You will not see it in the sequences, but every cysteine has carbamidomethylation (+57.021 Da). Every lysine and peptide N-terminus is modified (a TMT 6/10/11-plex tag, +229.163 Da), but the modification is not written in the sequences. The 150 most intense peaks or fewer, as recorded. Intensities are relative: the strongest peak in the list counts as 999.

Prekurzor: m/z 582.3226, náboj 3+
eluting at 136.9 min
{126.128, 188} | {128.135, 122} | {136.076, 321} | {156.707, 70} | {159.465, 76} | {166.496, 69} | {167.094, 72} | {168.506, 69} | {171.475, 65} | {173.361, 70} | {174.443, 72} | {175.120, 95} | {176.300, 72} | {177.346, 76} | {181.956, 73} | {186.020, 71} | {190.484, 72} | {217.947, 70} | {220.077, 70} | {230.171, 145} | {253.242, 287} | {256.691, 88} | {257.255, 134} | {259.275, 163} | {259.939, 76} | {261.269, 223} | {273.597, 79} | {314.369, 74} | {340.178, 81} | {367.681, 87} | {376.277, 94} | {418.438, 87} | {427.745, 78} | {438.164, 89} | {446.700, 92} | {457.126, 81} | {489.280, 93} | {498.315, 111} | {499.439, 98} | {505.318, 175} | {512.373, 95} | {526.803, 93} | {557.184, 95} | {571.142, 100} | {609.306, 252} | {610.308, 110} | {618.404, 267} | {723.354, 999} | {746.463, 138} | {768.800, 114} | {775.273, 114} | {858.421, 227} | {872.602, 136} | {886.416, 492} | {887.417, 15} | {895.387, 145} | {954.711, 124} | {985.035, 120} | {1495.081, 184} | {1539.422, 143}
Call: SYENYLQLEK
Confidence: firm
Mods: only the fixed ones
Molecular formula: C74[13C]8H127N15[15N]2O24
Theoretical neutral mass: 1743.9449 Da
Precursor mass error: +0.6 ppm
Explained intensity: 43%
Backbone bonds with an ion: 7 of 9
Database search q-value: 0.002
Observed mass: 1743.946 Da
Peak assignments:
- 126.128: reporter
- 128.135: reporter
- 136.076: imm Y
- 230.171: intact tag
- 376.277: y1
- 505.318: y2
- 609.306: b3
- 610.308: b3+i
- 618.404: y3
- 723.354: b4
- 746.463: y4
- 858.421: a5
- 886.416: b5
- 887.417: b5+i

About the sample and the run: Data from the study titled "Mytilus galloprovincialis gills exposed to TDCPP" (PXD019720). Origin (species): Mytilus galloprovincialis. Recorded for this sample: run type: fraction series; material: gills; mixed conditions: control, solvent control (acetone) and TDCPP 10 µg/L at 7 and 28 days; extract: high pH reversed-phase peptide fraction; fraction: fraction 4. Cleavage enzyme: trypsin. The data come from LTQ Orbitrap Elite.